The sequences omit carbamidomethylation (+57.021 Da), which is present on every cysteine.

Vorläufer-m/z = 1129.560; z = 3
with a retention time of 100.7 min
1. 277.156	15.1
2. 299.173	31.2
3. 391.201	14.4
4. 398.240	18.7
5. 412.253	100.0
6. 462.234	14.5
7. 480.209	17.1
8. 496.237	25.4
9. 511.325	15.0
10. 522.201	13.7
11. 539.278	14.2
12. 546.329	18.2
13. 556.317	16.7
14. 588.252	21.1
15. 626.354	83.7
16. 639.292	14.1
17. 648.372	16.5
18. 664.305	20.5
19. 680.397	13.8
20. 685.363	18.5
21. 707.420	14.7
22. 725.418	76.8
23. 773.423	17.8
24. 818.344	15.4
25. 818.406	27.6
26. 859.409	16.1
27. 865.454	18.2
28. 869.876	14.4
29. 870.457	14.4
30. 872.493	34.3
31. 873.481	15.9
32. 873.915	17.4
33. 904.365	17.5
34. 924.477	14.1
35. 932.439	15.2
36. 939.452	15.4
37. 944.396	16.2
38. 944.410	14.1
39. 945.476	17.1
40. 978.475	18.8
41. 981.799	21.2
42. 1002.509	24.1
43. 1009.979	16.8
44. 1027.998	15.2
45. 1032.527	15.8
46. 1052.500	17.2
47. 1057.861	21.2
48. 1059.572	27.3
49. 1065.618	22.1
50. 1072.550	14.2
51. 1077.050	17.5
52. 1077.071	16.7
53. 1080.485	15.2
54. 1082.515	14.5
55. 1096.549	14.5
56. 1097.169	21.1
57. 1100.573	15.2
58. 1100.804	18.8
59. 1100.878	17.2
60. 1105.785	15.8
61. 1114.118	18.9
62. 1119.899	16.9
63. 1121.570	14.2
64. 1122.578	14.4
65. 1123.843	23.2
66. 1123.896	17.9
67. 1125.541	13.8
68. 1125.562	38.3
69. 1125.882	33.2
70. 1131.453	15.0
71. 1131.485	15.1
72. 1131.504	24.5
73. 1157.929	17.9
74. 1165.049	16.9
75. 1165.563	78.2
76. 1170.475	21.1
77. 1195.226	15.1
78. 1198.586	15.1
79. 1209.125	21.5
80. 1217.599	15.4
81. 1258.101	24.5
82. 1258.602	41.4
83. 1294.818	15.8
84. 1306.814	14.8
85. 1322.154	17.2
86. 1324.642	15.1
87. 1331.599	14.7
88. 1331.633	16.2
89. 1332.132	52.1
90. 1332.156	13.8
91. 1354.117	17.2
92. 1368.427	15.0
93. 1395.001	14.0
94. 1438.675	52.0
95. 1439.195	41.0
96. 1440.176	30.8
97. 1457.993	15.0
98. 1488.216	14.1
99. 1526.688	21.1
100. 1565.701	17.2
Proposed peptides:
1. LNAIVDVFWPEISDSISKVESLYEDENFK	90%
Modified residues: none
Molecular formula: C155H232N34O51
Intensity explained: 28%
Cleavages seen: 8 of 28
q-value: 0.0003
Stretches of unproven order: L1-A3, P10-L22, Y23-K29
Fragment ions: 277.16 is y2-NH3, 299.17 is b3, 391.20 is y3-NH3, 398.24 is int. NAIV, 412.25 is b4, 511.33 is b5, 626.35 is b6, 707.42 is b7-H2O, 725.42 is b7, 872.49 is b8, 944.40 is y7, 1123.90 is p-NH3³⁺, 1165.05 is y20²⁺, 1258.10 is y21²⁺, 1258.60 is y21²⁺ iso1, 1331.63 is y22²⁺, 1438.68 is y24²⁺, 1488.22 is y25²⁺

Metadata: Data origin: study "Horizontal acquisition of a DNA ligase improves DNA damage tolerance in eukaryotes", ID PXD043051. The sample was sourced from Adineta vaga. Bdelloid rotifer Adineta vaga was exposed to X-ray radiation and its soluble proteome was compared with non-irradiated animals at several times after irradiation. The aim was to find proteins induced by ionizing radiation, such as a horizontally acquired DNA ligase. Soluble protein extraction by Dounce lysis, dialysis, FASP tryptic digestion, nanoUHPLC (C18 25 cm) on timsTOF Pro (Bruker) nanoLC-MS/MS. Conditions of this sample: material: whole animal soluble protein extract. The proteins underwent trypsin digestion. Acquisition instrument: timsTOF Pro.